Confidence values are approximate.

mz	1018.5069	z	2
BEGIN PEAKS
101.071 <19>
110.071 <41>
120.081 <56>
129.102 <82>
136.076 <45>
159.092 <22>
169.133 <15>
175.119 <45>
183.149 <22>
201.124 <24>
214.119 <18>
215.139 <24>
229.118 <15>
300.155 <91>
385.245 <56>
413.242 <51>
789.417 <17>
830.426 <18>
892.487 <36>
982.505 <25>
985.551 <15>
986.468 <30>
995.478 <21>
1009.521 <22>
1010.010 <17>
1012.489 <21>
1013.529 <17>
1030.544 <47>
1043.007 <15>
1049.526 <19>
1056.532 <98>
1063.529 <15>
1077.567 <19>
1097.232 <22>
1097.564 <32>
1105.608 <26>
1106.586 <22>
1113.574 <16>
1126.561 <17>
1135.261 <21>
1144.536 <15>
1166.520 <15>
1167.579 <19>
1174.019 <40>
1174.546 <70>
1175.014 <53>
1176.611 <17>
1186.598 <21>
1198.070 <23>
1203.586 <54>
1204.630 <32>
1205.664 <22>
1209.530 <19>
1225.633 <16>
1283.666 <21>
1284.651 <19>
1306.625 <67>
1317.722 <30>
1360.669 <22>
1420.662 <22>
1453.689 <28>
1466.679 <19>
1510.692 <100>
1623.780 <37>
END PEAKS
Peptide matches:
  LADIIGFCFPEQVEEVAR | 90%
Modifications: none
Monoisotopic mass: 2035.0085 Da
Precursor mass error: -4.5 ppm
Matched intensity: 38%
Bonds covered: 9 of 17
Protein match: Sulfite reductase (NADPH) (Amuc_1294, B2URN3)
Position in protein: 261-278
Organism: Akkermansia muciniphila
Observed mass: 2034.999 Da
Residues whose order the peaks leave open: L1-D3, P10-E11, Q12-A17
Assignments:
101.071  immonium Q
120.081  immonium F
175.119  y1
300.155  b3
385.245  a4
413.242  b4
830.426  y7
1009.521  prec-18^2
1010.010  prec-17^2
1056.532  y9
1203.586  y10
1306.625  y11
1453.689  y12
1510.692  y13
1623.780  y14

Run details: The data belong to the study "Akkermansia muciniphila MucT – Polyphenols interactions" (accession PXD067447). Organism(s): Akkermansia muciniphila ATCC BAA-835. Sample details: strain: MucT (ATCC BAA-835); material: cells; medium: basal medium; treatment: vehicle control; time: 12 h. Peptides were generated by digestion with trypsin. For these measurements the instrument was Orbitrap Exploris 480 and fragmentation was done by HCD.